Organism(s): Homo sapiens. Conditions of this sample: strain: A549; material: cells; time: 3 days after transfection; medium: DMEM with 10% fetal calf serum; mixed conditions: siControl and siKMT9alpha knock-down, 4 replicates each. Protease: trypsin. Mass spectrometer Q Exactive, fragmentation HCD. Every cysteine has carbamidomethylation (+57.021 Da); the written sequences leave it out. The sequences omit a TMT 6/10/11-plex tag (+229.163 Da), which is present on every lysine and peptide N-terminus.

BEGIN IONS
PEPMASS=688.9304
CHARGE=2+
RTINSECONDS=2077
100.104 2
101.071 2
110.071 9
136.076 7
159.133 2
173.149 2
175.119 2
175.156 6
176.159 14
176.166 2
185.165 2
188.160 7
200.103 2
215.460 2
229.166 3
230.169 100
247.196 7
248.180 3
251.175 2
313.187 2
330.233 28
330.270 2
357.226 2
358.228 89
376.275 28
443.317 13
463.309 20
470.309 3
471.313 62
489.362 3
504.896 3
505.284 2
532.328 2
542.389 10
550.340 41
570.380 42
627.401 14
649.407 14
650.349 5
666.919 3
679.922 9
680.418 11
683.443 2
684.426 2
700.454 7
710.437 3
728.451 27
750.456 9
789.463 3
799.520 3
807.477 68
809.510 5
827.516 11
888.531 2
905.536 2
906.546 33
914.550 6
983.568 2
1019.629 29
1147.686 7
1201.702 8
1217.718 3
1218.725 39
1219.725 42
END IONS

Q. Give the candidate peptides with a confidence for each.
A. {"QLVGTVSSK": "very high, 99%"}

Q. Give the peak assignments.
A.
230.169: intact tag
358.228: b1
807.477: y6
471.313: b2
570.380: b3
550.340: y3
906.546: y7
1019.629: y8
376.275: y1
330.233: a1
728.451: b5
463.309: y2
627.401: b4
649.407: y4
443.317: a2
827.516: b6
680.418: p-17(2+)
542.389: a3
750.456: y5
679.922: p-18(2+)
700.454: a5
914.550: b7
809.510: b6-18
789.463: y6-18
710.437: b5-18
799.520: a6
532.328: y3-18
101.071: imm Q
983.568: b8-18
888.531: y7-18